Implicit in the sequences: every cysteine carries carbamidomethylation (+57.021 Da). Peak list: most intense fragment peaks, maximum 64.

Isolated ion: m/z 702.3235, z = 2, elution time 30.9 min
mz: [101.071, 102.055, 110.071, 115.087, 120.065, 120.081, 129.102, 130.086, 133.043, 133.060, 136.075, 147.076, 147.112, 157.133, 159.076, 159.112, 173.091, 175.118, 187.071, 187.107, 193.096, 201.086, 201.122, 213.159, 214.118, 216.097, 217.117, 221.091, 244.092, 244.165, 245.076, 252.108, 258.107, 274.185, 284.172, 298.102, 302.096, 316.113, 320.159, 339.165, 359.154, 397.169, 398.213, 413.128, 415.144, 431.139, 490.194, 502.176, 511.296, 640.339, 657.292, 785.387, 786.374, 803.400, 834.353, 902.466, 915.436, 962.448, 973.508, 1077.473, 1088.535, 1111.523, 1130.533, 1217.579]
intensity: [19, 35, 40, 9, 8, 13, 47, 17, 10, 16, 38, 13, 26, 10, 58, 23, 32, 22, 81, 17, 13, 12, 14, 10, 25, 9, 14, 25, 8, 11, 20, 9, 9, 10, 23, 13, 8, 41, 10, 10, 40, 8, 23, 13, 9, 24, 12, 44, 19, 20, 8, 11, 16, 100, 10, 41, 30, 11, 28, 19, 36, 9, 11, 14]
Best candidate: DAEDAVYELNHK - near certain
Modified residues: none
Formula: C60H90N16O23
Precursor mass error: -2.9 ppm
Intensity explained: 64%
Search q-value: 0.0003
Protein match: Serine-arginine protein 55-like (LOC116306158, A0A6P8IXE9)
Position in protein: 52-63
Observed mass: 1402.632 Da
Assigned peaks:
147.112	y1
284.172	y2
398.213	y3
511.296	y4
640.339	y5
803.400	y6
902.466	y7
973.508	y8
1088.535	y9
1217.579	y10
187.071	b2
316.113	b3
431.139	b4
502.176	b5
129.102	y1-H2O
130.086	y1-NH3
785.387	y6-H2O
786.374	y6-NH3
298.102	b3-H2O
413.128	b4-H2O
159.076	a2
173.091	internal AE-CO
201.086	internal AE
245.076	internal ED
252.108	internal NH
102.055	imm. E
110.071	imm. H
136.075	imm. Y

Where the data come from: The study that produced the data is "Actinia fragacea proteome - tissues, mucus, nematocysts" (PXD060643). Source organism: Actinia fragacea. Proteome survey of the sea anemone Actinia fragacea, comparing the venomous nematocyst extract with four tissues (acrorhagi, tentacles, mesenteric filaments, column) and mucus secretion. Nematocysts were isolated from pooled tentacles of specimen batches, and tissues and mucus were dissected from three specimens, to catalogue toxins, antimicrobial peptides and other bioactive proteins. Sample details: extract: SDT buffer protein extract, trypsin digest. Cleavage enzyme: trypsin. Acquisition was done on Q Exactive HF.